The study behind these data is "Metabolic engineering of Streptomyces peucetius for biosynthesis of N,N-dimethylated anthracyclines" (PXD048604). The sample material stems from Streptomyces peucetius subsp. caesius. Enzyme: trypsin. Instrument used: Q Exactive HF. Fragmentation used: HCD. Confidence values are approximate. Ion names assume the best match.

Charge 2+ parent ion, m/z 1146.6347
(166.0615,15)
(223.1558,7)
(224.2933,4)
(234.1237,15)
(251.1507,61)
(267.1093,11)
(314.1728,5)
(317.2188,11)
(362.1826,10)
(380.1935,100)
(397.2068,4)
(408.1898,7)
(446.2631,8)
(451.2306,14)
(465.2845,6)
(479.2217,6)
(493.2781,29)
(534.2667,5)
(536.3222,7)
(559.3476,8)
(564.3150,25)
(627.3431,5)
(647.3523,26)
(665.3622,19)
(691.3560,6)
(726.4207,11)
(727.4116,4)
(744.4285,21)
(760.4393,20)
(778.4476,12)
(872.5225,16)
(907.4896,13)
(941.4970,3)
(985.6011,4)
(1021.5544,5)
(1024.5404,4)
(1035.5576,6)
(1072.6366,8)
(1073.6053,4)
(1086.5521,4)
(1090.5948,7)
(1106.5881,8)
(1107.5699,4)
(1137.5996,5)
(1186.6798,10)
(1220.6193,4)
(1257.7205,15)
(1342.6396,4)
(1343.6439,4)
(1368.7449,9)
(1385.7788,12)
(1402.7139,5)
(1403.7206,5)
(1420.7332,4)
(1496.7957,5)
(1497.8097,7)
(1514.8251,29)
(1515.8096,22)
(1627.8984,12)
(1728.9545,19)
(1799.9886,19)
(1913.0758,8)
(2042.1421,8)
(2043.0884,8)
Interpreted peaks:
mz,ion
223.1558,a2
251.1507,b2
267.1093,int(HE)
314.1728,int(EIA)
317.2188,y3
362.1826,b3-18
380.1935,b3
446.2631,y4
451.2306,int(HEIA)
465.2845,a4
493.2781,b4
536.3222,a5
559.3476,y5
564.3150,b5
647.3523,b6-18
665.3622,b6
726.4207,y7-18
744.4285,y7
760.4393,b7-18
778.4476,b7
872.5225,y8
907.4896,b8
985.6011,y9
1021.5544,y19^2+
1035.5576,b9
1072.6366,y10
1106.5881,b10
1186.6798,y11
1220.6193,b11
1257.7205,y12
1368.7449,y13-17
1385.7788,y13
1403.7206,b13-17
1420.7332,b13
1514.8251,y14
1627.8984,y15
1728.9545,y16
1799.9886,y17
1913.0758,y18
First choice: IHEIATIEQANSIKGQLEAVK [0.99]
Mods: none; Precursor mass error: +2.8 ppm; Cleavages seen: 16 of 20; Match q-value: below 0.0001; Source protein: Large ribosomal subunit protein bL9 (rplI, A0ABY6IBA9); Position in protein: 56-76; Measured neutral mass: 2291.255 Da; Residues whose order the peaks leave open: I1-H2, G15-Q16, A19-K21